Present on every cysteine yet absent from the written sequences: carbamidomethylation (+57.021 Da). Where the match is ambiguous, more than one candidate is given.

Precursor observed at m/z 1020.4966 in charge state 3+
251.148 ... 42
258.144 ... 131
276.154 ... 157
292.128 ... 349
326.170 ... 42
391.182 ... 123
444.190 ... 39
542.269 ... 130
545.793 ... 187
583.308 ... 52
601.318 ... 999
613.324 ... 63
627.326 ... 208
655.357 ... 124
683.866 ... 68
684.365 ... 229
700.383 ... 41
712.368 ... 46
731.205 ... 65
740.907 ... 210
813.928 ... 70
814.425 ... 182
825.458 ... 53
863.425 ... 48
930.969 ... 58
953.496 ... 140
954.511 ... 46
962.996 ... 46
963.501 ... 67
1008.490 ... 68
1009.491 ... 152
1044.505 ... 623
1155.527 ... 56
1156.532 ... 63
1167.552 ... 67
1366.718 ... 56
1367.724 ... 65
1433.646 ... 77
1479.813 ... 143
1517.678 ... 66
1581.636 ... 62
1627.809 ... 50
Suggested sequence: YQIHLGLQHYLIM(+15.99)TCQPSCVPLDEK
Reliability: 0.99
Could also be: none
Modifications: oxidation on M13 | Precursor error: -1.1 ppm | Bonds covered: 15 of 24 | Protein: Arylsulfatase B (Arsb, P50429) | Precursor neutral mass: 3058.468 Da | Residues the ladder does not order: Y1-Q2, I3-H4, Q8-H9, T14-Q16, P17-C19, P21-L22, E24-K25
Fragment matches: 251.15 = int IH, 258.14 = y2-H2O, 276.15 = y2, 292.13 = b2, 326.17 = int PLD, 391.18 = y3, 444.19 = int PSCV, 542.27 = b4, 545.79 = b9 2+, 583.31 = y5-H2O, 601.32 = y5, 627.33 = b10 2+, 655.36 = b5, 683.87 = b11 2+, 700.38 = y6, 712.37 = b6, 813.93 = b13 2+, 825.46 = b7, 1008.49 = b16 2+, 1044.51 = y9, 1155.53 = y10-NH3, 1156.53 = y10-NH3 iso1, 1366.72 = b11, 1367.72 = b11 iso1, 1433.65 = y12, 1479.81 = b12

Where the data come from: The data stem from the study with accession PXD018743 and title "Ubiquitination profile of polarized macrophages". The sample is from Mus musculus. Recorded for this sample: material: macrophages; treatment: interleukin-4; extract: K-ε-GG ubiquitin remnant peptide enrichment. Protease for the digest: trypsin. Acquisition details: instrument Q Exactive, fragmentation HCD.